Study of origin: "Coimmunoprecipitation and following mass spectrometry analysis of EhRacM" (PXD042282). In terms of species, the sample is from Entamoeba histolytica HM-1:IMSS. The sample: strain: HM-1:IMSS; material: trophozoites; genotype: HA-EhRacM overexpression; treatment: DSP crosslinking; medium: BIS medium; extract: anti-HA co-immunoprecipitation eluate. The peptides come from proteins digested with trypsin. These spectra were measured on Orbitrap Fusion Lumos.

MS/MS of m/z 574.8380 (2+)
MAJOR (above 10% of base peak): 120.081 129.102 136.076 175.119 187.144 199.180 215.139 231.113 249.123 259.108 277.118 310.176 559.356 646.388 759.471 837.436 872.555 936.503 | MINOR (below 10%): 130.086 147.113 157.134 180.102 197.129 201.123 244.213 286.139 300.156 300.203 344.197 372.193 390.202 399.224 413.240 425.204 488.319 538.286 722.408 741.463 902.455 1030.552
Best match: EFIISASLLR
Certainty: 99%
Molecular formula: C53H89N13O15 | Precursor mass error: +1.2 ppm | Cleavages seen: 6 of 9 | Neutral mass: 1147.661 Da | Residues whose order the peaks leave open: E1-F2, S7-L9
Annotated peaks: 120.081 F immonium; 175.119 y1; 201.123 int IS; 249.123 a2; 259.108 b2-H2O; 277.118 b2; 372.193 b3-H2O; 390.202 b3; 488.319 y4; 559.356 y5; 646.388 y6; 741.463 y7-H2O; 759.471 y7; 872.555 y8
Likely co-fragmented peptide: TIVDALLDYK (2+), giving 147.113 y1; 215.139 b2; 310.176 y2; 425.204 y3; 538.286 y4; 722.408 y6; 837.436 y7; 936.503 y8